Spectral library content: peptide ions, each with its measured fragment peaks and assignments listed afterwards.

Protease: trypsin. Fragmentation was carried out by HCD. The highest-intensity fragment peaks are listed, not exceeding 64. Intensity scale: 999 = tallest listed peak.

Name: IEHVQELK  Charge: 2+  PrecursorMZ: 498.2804
141.1023	25	?
147.1129	511	y1
169.0976	65	?
175.0899	190	?
175.1197	34	?
186.1240	232	?
189.0879	31	?
203.0854	61	?
209.1399	175	internal HV-CO
212.1383	25	?
214.1192	51	?
215.1390	575	a2
221.1034	46	?
228.1342	53	internal VQ
237.1348	222	internal HV
240.1348	72	b4²⁺
242.1875	50	y2-H2O
243.1341	186	b2
243.1701	41	y2-NH3
249.0987	171	internal EH-H2O
258.1086	52	internal QE
260.1977	514	y2
267.1088	185	internal EH
277.8542	31	?
281.4321	27	?
317.1293	47	?
343.4158	30	?
347.1824	76	?
348.1664	49	internal EHV-H2O
357.1769	121	internal VQE
365.1946	58	internal HVQ
366.1786	56	internal EHV
371.1924	38	internal QEL
377.2162	999	y6²⁺
380.1931	557	b3
394.1743	55	?
430.2244	37	?
432.7333	368	y7-H2O²⁺
441.7395	145	y7²⁺
479.2649	172	b4
494.2377	376	internal EHVQ
500.2789	82	?
506.7698	46	?
517.2979	345	y4
537.2836	50	?
538.2629	75	?
538.7678	128	?
539.2934	315	?
540.4270	37	?
579.3260	79	a5
603.2954	347	?
605.2714	62	?
607.3224	358	b5
616.3673	517	y5
623.2806	65	?
651.2704	40	?
652.2825	40	?
736.3596	338	b6
753.4239	571	y6
780.3680	62	?
864.4599	48	y7-H2O
882.4742	291	y7
960.4761	45	?
1011.5248	61	?
Match confidence: 0.99

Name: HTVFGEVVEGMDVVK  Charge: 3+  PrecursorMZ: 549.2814
147.1128	460	y1
159.0910	99	?
169.1336	267	?
173.1282	90	y3²⁺
175.1188	236	?
180.0633	146	?
183.1133	84	?
187.0707	89	?
197.1280	265	?
201.1230	297	?
219.1491	338	?
229.1182	412	?
239.1140	367	b2
243.0956	259	?
244.1655	240	?
246.1802	125	y2
247.1437	86	?
252.1094	270	?
298.1019	79	?
304.0963	123	internal GMD
338.1801	97	b3
358.1210	545	?
360.1910	101	?
365.1932	335	?
375.1702	82	?
402.2458	102	?
403.1639	78	internal GMDV
415.1288	112	?
424.7642	126	?
433.1420	79	?
502.2362	92	?
515.2282	127	?
528.2598	132	b10²⁺
532.2017	100	?
542.2712	101	b5
543.9185	101	?
584.3113	79	?
627.3229	360	?
631.2764	91	?
643.2886	291	?
648.3373	687	y6
653.3060	261	b6-H2O
671.3139	999	b6
697.3893	93	?
721.3982	98	?
742.3914	251	a7
752.3772	131	b7-H2O
755.4761	293	?
756.3618	225	?
759.3717	88	y7-H2O
770.3867	800	b7
772.3992	80	?
777.3810	658	y7
778.4078	814	?
782.3716	76	?
805.4395	95	?
848.5277	103	?
876.4521	272	y8
929.4521	279	?
1042.5414	134	?
1074.5103	79	?
1205.5853	126	?
1290.2578	79	?
1592.0232	83	?
Match confidence: 0.99

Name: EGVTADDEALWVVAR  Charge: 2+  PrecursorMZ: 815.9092
145.0967	117	internal TA-CO
147.1122	95	?
169.0607	134	b2-H2O
173.0920	131	internal TA
175.1190	239	y1
183.1133	175	internal VT-H2O
187.0716	539	b2
199.1806	283	?
200.1391	92	?
201.1235	185	internal VT
204.1351	235	?
227.1749	331	?
228.1340	640	?
229.1182	132	?
233.0950	54	?
234.1240	112	?
240.1336	234	?
243.0956	54	?
246.1562	186	y2
258.1434	159	a3
262.1188	116	?
268.1292	128	b3-H2O
274.1200	164	?
282.1805	93	?
286.1380	176	b3
288.1190	137	internal TAD
319.1612	433	?
345.2246	344	y3
351.1659	380	?
369.1779	298	b4-H2O
373.1911	127	?
374.1353	105	?
375.2033	97	?
403.1458	55	internal TADD
409.2801	92	?
422.2031	112	?
431.1429	55	internal ADDE
432.2458	412	?
440.2140	102	b5-H2O
444.2932	355	y4
458.2267	94	b5
545.3307	141	?
604.3317	95	?
616.2769	54	?
630.3730	576	y5
743.4597	366	y6
759.4056	87	?
772.4557	165	?
774.4371	106	?
871.5267	89	?
943.5373	424	y8
952.5190	92	?
999.5756	131	?
1034.5519	892	?
1056.6096	212	?
1058.5664	556	y9
1133.6145	144	?
1170.6359	118	?
1173.5903	999	y10
1244.6289	899	y11
1257.6776	152	?
1293.6541	139	?
1345.6776	815	y12
1406.7308	98	?
Match confidence: 0.99